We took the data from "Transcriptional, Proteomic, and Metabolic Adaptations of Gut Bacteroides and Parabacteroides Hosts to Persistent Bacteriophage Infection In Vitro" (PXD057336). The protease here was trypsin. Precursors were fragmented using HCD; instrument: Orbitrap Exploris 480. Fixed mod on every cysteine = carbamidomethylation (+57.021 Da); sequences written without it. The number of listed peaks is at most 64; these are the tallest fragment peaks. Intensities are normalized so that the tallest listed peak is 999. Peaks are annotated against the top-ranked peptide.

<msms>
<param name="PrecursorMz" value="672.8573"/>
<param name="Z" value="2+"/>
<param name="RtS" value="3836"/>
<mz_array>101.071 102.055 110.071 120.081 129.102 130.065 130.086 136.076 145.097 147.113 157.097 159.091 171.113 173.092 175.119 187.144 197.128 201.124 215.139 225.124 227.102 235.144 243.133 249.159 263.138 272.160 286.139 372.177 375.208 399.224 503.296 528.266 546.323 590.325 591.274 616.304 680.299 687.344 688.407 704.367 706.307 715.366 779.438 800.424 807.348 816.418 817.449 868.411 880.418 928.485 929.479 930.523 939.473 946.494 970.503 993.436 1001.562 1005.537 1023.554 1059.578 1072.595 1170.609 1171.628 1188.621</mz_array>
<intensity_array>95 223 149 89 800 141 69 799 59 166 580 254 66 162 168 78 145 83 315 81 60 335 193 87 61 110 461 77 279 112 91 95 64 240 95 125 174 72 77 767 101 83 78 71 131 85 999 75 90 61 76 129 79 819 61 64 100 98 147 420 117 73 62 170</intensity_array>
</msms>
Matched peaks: y1 +R (175.119) | y4 +TNI (503.296) | y5 +S (590.325) | y6 +N (704.367) | y7 +I (817.449) | y8 +E (946.494) | y9 +L (1059.578) | y10 +E (1188.621) | b2 +GV (157.097) | b3 +E (286.139) | b4 +L (399.224) | b5 +E (528.266) | b11 (1170.609) | y6-NH3 (687.344) | y7-NH3 (800.424) | y8-H2O (928.485) | a2 (129.102) | internal EL-CO (215.139) | internal EL-H2O (225.124) | internal EL (243.133) | internal ELE (372.177) | imm. E (102.055)
Interpretation: GVELEINSTNIR
ID confidence: confident
Next best: nothing close
Mods: none; Chemical formula: C56H97N17O21; Theoretical neutral mass: 1343.7045 Da; Error: -3.3 ppm; Matched intensity: 56%; Bonds covered: 8 of 11; Order not fixed by the main ion series: G1-V2, T9-I11